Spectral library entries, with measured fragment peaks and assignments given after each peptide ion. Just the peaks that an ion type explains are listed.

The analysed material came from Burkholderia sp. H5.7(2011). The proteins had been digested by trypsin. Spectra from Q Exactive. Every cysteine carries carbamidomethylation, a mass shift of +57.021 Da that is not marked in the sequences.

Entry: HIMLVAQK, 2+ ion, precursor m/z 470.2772
72.082 | 45 <Imm-V>
84.045 | 30 <Imm-Q-NH3>
84.082 | 49 <Imm-K-NH3>
86.097 | 71 <Imm-L/I>
101.071 | 26 <Imm-Q>
110.072 | 100 <Imm-H>
129.103 | 85 <y1-H2O+>
130.087 | 24 <y1-NH3+>
147.113 | 36 <y1+>
200.103 | 7 <internal AQ>
223.156 | 87 <a2+>
245.132 | 13 <internal IM>
251.151 | 50 <b2+>
257.161 | 12 <y2-H2O+>
258.145 | 28 <y2-NH3+>
275.171 | 12 <y2+>
328.199 | 6 <y3-H2O+>
344.202 | 8 <internal MLV>
346.209 | 21 <y3+>
358.216 | 6 <internal IML>
364.183 | 12 <b3-H2O+>
382.190 | 14 <b3+>
415.236 | 6 <internal MLVA>
445.278 | 10 <y4+>
467.283 | 5 <a4+>
495.275 | 22 <b4+>
594.343 | 25 <b5+>
665.383 | 15 <b6+>
672.372 | 5 <y6-NH3+>
689.402 | 44 <y6+>
802.488 | 14 <y7+>
Assignment confidence: high

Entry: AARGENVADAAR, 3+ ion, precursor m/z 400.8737
84.045 | 5 <Imm-E-H2O>
87.056 | 5 <Imm-N>
112.087 | 4 <Imm-R-NH3>
115.087 | 8 <a2+>
143.082 | 4 <b2+>
158.093 | 9 <y1-NH3+>
159.077 | 8 <internal GE-CO>
175.119 | 42 <y1+>
187.072 | 11 <internal GE>
229.130 | 13 <y2-NH3+>
246.156 | 9 <y2+>
258.109 | 7 <internal ADA>
317.193 | 58 <y3+>
414.210 | 4 <y4-H2O+>
432.221 | 82 <y4+>
457.249 | 3 <a5+>
485.247 | 19 <b5+>
503.258 | 74 <y5+>
571.295 | 8 <a6+>
582.262 | 7 <b6-NH3+>
599.290 | 100 <b6+>
602.328 | 4 <y6+>
670.363 | 20 <a7+>
681.331 | 4 <b7-NH3+>
698.359 | 19 <b7+>
Assignment confidence: high

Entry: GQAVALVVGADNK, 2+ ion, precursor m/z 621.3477
86.097 | 20 <Imm-L/I>
101.071 | 22 <Imm-Q>
129.066 | 14 <internal GA>
129.103 | 66 <y1-H2O+>
130.086 | 11 <y1-NH3+>
143.118 | 11 <internal AV-CO>
147.113 | 28 <y1+>
169.061 | 32 <b2-NH3+>
171.113 | 10 <internal AV>
186.088 | 100 <b2+>
228.135 | 38 <internal VGA>
240.098 | 10 <b3-NH3+>
242.150 | 16 <internal AVA>
257.125 | 99 <b3+>
261.156 | 27 <y2+>
284.198 | 11 <internal VAL>
327.202 | 9 <internal VVGA>
328.198 | 12 <a4+>
343.162 | 7 <internal VGAD>
355.234 | 10 <internal AVAL>
356.193 | 9 <b4+>
447.222 | 8 <y4+>
487.216 | 14 <y5-NH3+>
504.242 | 53 <y5+>
603.311 | 53 <y6+>
702.379 | 39 <y7+>
815.464 | 34 <y8+>
886.499 | 69 <y9+>
985.567 | 25 <y10+>
1056.606 | 27 <y11+>
Assignment confidence: high

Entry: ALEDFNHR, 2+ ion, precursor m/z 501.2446
84.045 | 12 <Imm-E-H2O>
86.097 | 97 <Imm-L/I>
87.056 | 2 <Imm-N>
88.040 | 2 <Imm-D>
102.055 | 8 <Imm-E>
110.071 | 10 <Imm-H>
112.087 | 2 <Imm-R-NH3>
120.081 | 6 <Imm-F>
157.134 | 100 <a2+>
158.093 | 2 <y1-NH3+>
175.119 | 35 <y1+>
185.128 | 35 <b2+>
215.139 | 10 <internal LE-CO>
243.134 | 7 <internal LE>
245.076 | 5 <internal ED>
312.178 | 7 <y2+>
344.663 | 4 <y5++>
358.161 | 5 <internal LED>
400.177 | 18 <y6-H2O++>
409.183 | 14 <y6++>
426.221 | 8 <y3+>
429.199 | 2 <b4+>
465.725 | 13 <y7++>
573.288 | 34 <y4+>
688.316 | 46 <y5+>
799.346 | 9 <y6-H2O+>
800.332 | 6 <y6-NH3+>
817.359 | 65 <y6+>
930.448 | 3 <y7+>
Assignment confidence: high